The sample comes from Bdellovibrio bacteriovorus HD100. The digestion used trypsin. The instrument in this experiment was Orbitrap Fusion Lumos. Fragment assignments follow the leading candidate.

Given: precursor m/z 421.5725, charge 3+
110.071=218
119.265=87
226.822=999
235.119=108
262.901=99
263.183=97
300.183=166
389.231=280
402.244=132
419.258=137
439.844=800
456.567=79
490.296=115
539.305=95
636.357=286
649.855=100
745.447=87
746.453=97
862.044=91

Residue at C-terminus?
Arginine (R)

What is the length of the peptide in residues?
8 residues in total.

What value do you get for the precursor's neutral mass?
1261.696 Da, from (m/z − 1.00728) × 3.

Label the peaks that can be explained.
402.24 = y3, 539.31 = y4, 636.36 = y5, 419.26 = b1, 490.30 = b2, 110.07 = H immonium

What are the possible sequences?
  [+304.2071]-NAHPHQVR | 99%

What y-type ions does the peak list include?
y3, y4 and y5.